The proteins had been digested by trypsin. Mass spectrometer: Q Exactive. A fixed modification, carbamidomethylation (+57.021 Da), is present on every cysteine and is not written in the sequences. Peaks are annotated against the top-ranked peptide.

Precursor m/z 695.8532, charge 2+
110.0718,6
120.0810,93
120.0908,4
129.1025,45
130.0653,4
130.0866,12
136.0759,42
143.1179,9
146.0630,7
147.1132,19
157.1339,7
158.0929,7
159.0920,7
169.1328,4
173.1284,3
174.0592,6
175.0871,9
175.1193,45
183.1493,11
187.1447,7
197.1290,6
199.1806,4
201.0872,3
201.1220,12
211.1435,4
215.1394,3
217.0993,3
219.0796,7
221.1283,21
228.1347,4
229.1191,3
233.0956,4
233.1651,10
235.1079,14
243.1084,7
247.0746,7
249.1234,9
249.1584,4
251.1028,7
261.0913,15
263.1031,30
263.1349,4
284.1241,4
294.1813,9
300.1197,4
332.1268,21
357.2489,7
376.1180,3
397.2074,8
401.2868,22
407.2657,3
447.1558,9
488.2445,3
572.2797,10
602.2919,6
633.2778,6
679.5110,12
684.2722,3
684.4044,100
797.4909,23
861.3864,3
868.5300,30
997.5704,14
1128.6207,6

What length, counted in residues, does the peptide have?
Residue count: 12.

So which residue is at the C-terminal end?
Arginine [R].

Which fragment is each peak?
{"175.1193": "y1", "401.2868": "y3", "684.4044": "y6", "797.4909": "y7", "868.5300": "y8", "997.5704": "y9", "1128.6207": "y10", "263.1031": "b2", "158.0929": "y1-NH3", "235.1079": "a2", "183.1493": "int LP-CO", "201.0872": "int EA", "201.1220": "int DL-CO", "211.1435": "int LP", "219.0796": "int DM-CO", "229.1191": "int DL", "233.0956": "int ME-CO", "247.0746": "int DM", "261.0913": "int ME", "284.1241": "int PAD", "332.1268": "int MEA", "376.1180": "int DME", "397.2074": "int LPAD", "447.1558": "int DMEA", "120.0810": "imm. F"}

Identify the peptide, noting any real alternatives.
* FDMEALPADLLR 0.99

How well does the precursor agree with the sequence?
The expected m/z is 695.8554, making the error -3.2 ppm.